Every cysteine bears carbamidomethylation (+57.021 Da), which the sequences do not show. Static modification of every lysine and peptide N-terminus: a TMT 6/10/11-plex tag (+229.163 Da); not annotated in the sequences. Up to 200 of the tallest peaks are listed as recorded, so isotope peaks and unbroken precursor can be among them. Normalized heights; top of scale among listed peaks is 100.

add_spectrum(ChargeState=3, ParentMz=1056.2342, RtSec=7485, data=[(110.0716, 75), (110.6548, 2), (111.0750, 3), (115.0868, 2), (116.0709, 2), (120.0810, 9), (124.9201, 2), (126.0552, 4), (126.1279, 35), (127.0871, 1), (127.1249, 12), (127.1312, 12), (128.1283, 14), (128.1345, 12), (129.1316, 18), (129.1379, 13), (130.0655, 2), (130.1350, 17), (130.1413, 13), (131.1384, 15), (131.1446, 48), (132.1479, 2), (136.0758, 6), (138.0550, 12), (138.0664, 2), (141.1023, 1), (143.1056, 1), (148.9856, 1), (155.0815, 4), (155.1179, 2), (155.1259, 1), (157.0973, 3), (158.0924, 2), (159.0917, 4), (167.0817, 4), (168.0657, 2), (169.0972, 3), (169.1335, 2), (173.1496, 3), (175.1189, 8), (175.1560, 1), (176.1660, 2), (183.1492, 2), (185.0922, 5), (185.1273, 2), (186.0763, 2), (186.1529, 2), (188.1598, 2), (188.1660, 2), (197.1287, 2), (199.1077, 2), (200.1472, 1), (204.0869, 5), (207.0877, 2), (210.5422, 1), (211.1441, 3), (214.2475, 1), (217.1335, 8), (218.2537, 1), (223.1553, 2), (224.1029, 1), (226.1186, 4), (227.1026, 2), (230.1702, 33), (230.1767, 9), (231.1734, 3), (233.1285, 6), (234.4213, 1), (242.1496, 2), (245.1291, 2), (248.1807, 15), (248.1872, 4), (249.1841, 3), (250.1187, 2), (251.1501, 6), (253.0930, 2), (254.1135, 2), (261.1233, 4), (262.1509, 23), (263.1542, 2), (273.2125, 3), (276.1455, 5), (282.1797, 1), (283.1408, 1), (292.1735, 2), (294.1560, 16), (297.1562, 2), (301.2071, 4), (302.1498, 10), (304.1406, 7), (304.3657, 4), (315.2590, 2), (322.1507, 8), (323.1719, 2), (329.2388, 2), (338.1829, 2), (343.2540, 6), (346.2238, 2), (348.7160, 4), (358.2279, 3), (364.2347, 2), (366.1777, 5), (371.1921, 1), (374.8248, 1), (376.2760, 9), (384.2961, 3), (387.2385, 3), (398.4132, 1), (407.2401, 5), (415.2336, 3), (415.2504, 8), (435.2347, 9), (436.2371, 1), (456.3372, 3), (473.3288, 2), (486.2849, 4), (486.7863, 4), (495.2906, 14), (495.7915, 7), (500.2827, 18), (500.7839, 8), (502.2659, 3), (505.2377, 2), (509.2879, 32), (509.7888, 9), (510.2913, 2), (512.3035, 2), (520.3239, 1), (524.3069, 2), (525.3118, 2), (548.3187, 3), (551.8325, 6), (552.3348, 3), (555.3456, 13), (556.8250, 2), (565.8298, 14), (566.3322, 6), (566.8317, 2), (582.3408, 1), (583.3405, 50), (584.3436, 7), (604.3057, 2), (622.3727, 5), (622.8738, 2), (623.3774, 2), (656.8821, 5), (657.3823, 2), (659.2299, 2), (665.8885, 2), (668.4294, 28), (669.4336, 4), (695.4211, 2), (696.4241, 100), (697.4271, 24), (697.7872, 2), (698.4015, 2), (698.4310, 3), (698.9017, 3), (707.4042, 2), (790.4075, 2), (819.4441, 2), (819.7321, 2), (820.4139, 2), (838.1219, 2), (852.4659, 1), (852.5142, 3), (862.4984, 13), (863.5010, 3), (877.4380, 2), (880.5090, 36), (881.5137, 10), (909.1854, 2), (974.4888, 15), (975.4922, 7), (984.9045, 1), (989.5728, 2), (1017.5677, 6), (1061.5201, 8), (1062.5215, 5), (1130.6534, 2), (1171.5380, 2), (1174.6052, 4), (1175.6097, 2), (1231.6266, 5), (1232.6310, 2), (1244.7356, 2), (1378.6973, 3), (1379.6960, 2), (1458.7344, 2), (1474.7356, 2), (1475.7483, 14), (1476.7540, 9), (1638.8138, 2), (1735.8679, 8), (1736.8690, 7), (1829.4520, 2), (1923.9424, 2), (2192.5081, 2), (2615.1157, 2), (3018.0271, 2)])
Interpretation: AGGPAIPSHLLSTPYPFGLSPSSVVQDSR, secure
Error: +4.6 ppm
Order taken from the database: P7-S8, S23-V24, Q26-D27
Ions assigned: y1 +R 175.1189, y2 +S 262.1509, y4 +QD 505.2377, y5 +V 604.3057, y7 +SV 790.4075, y8 +S 877.4380, y9 +P 974.4888, y10 +S 1061.5201, y11 +L 1174.6052, y12 +G 1231.6266, y13 +F 1378.6973, y14 +P 1475.7483, y15 +Y 1638.8138, y16 +P 1735.8679, y18 +ST 1923.9424, b1 +A 301.2071, b2 +G 358.2279, b3 +G 415.2504, b4 +P 512.3035, b5 +A 583.3405, b6 +I 696.4241, b8 +PS 880.5090, b9 +H 1017.5677, b9++ 509.2879, b10 +L 1130.6534, b10++ 565.8298, b11++ +L 622.3727, b12++ +S 665.8885, y1-NH3 158.0924, y14-NH3 1458.7344, b8-H2O 862.4984, b9-H2O++ 500.2827, b10-H2O++ 556.8250, b12-H2O++ 656.8821, b13-H2O++ 707.4042, a1 273.2125, a5 555.3456, a6 668.4294, a8 852.5142, a9 989.5728, int GP-CO 127.0871, int PA-CO 141.1023, int GP 155.0815, int PS-CO 157.0973, int PS-H2O 167.0817, int PA 169.0972, int IP-CO 183.1492, int PS 185.0922, int AI 185.1273, int TP 199.1077, int IP 211.1441, int PF-CO 217.1335, int HL-CO 223.1553, int GPA 226.1186, int PY-CO 233.1285, int PF 245.1291, int HL 251.1501, int PY 261.1233, int PAI 282.1797, int GGPA 283.1408, int PFG 302.1498, int PSH-H2O 304.1406, int PSH 322.1507, int SHL 338.1829, int HLL 364.2347, int PSSV 371.1921, int PFGL 415.2336, int IPSH 435.2347, int PFGLS 502.2659, int PSHLL 548.3187, immonium H 110.0716, immonium F 120.0810, immonium Y 136.0758, whole tag 230.1702, tag reporter 126.1279, tag reporter 127.1249, tag reporter 127.1312, tag reporter 128.1283, tag reporter 128.1345, tag reporter 129.1316, tag reporter 129.1379, tag reporter 130.1350, tag reporter 130.1413, tag reporter 131.1384, tag reporter 131.1446, immonium H isotope 111.0750, tag reporter isotope 132.1479, whole tag isotope 231.1734, y2 isotope 263.1542, int IPSH isotope 436.2371, b9-H2O++ isotope 500.7839, b9++ isotope 509.7888, b9++ 2nd isotope 510.2913, b10++ isotope 566.3322, b10++ 2nd isotope 566.8317, b5 isotope 584.3436, b11++ isotope 622.8738, b11++ 2nd isotope 623.3774, b12-H2O++ isotope 657.3823, a6 isotope 669.4336, b6 isotope 697.4271, b6 2nd isotope 698.4310, b8-H2O isotope 863.5010, b8 isotope 881.5137, y9 isotope 975.4922, y10 isotope 1062.5215, y11 isotope 1175.6097, y12 isotope 1232.6310, y13 isotope 1379.6960, y14 isotope 1476.7540, y16 isotope 1736.8690

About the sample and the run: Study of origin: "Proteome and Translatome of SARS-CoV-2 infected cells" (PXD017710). The sample under study is from Homo sapiens. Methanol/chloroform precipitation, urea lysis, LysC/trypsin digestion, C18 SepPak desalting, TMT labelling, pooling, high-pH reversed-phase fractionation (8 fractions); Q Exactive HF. The digestion used trypsin. The spectra come from Q Exactive HF, and fragmentation was by HCD.